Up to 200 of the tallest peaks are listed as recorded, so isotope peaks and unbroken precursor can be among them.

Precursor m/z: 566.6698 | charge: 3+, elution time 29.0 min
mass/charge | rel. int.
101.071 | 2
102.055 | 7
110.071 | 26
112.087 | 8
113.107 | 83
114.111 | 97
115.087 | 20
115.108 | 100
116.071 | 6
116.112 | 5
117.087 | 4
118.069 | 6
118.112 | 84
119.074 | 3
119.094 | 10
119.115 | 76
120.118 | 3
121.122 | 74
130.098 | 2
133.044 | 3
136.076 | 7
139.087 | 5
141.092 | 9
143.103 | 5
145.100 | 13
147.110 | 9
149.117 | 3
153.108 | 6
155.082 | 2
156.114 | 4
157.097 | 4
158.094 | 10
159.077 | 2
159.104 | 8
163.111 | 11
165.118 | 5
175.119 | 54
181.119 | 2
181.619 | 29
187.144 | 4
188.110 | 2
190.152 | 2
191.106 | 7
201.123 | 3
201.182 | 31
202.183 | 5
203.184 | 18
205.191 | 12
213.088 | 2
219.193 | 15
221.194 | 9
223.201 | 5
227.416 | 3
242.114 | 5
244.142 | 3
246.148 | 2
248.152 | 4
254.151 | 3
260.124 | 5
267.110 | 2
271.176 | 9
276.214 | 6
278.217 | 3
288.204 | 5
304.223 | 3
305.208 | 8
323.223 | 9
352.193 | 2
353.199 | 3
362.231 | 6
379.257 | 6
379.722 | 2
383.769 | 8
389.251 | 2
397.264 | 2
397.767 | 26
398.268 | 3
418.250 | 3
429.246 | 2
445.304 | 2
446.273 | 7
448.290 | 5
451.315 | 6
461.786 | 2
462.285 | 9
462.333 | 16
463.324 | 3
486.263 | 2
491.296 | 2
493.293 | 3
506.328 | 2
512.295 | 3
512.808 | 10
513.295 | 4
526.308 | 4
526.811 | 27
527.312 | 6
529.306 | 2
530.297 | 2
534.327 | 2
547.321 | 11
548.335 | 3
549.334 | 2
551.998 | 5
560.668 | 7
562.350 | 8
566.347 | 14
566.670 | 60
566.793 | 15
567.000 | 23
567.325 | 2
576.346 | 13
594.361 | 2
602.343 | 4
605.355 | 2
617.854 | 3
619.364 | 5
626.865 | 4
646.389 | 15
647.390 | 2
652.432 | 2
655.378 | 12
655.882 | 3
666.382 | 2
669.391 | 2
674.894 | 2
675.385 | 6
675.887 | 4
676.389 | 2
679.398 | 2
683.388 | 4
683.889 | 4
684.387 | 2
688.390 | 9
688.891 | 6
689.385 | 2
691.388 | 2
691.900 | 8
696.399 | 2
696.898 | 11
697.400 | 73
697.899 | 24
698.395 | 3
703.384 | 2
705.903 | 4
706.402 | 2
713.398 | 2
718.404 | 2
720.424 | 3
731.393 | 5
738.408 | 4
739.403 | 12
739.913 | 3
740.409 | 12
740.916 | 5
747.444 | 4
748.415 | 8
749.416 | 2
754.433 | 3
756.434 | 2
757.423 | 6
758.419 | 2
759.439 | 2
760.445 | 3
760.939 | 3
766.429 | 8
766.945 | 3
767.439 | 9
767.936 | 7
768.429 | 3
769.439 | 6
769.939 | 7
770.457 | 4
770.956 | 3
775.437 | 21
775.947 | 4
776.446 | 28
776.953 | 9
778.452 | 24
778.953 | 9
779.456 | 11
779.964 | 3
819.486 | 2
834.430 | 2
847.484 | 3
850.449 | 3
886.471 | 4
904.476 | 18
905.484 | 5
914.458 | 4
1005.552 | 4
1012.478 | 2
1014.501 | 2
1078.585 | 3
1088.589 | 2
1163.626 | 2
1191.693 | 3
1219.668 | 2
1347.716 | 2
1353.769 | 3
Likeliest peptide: [+304.2054]-K[+304.2054]E[+57.0215]EVTGTLR
Chance of being right: 90%
Alternatives: none close
Explained intensity: 52% | Bonds covered: 7 of 8 | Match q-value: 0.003 | Precursor neutral mass: 1696.988 Da | Residues the ladder does not order: K1-E2
Matched peaks: 102.055 (imm E) | 112.087 (imm R-NH3) | 113.107 (tag reporter) | 114.111 (tag reporter) | 115.108 (tag reporter) | 116.112 (tag reporter) | 118.112 (tag reporter) | 119.115 (tag reporter) | 120.118 (tag reporter) | 121.122 (tag reporter) | 158.094 (y(1)-NH3) | 175.119 (y(1)) | 242.114 (internal-TGT-H2O) | 260.124 (internal-TGT) | 271.176 (y(2)-NH3) | 288.204 (y(2)) | 389.251 (y(3)) | 429.246 (y(4)-NH3) | 446.273 (y(4)) | 462.285 (b(2)^2+) | 526.811 (b(3)^2+) | 527.312 (b(3)^2+ iso1) | 529.306 (y(5)-H2O) | 530.297 (y(5)-NH3) | 547.321 (y(5)) | 560.668 (precursor-H2O^3+) | 566.670 (precursor^3+) | 567.000 (precursor^3+ iso1) | 576.346 (b(4)^2+) | 617.854 (b(5)-H2O^2+) | 626.865 (b(5)^2+) | 646.389 (y(6)) | 647.390 (y(6) iso1) | 655.378 (b(6)^2+) | 655.882 (b(6)^2+ iso1) | 696.898 (b(7)-H2O^2+) | 697.400 (b(7)-NH3^2+) | 697.899 (b(7)-NH3^2+ iso1) | 698.395 (b(7)-NH3^2+ iso2) | 705.903 (b(7)^2+) | 706.402 (b(7)^2+ iso1) | 757.423 (y(7)-H2O) | 775.437 (y(7))

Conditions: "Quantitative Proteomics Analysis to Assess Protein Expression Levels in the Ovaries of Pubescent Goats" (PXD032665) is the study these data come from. The analysed material came from Capra hircus. Digestion: trypsin. The mass spectrometer was Q Exactive HF.